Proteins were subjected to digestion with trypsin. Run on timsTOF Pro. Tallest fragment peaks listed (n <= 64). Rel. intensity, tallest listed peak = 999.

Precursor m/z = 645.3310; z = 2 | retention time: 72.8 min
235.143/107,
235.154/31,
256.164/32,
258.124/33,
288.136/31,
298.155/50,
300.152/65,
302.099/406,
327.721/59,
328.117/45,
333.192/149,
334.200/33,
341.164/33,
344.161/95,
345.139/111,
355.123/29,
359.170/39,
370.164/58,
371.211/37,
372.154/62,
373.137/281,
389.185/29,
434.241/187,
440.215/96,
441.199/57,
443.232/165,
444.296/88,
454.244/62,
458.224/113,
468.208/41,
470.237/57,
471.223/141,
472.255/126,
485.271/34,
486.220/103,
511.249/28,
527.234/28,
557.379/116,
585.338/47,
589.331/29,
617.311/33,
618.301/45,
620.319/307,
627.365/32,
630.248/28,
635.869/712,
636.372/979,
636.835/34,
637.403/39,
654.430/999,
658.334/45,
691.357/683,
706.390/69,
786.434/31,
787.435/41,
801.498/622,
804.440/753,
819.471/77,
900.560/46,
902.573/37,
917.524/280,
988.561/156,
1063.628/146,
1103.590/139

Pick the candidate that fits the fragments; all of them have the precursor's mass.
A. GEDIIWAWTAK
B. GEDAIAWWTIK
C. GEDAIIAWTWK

The answer is C, GEDAIIAWTWK. b and y ions with a match: 3 for A, 7 for B and 11 for C.

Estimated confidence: 99%
Peak labels:
| m/z | ion |
|---|---|
| 302.099 | b3 |
| 333.192 | y2 |
| 341.164 | internal AWT-H2O |
| 345.139 | a4 |
| 355.123 | b4-H2O |
| 359.170 | internal AWT |
| 371.211 | internal IAW |
| 373.137 | b4 |
| 434.241 | y3 |
| 458.224 | a5 |
| 468.208 | b5-H2O |
| 472.255 | internal IAWT |
| 486.220 | b5 |
| 620.319 | y4 |
| 691.357 | y5 |
| 786.434 | y6-H2O |
| 804.440 | y6 |
| 917.524 | y7 |
| 988.561 | y8 |
| 1103.590 | y9 |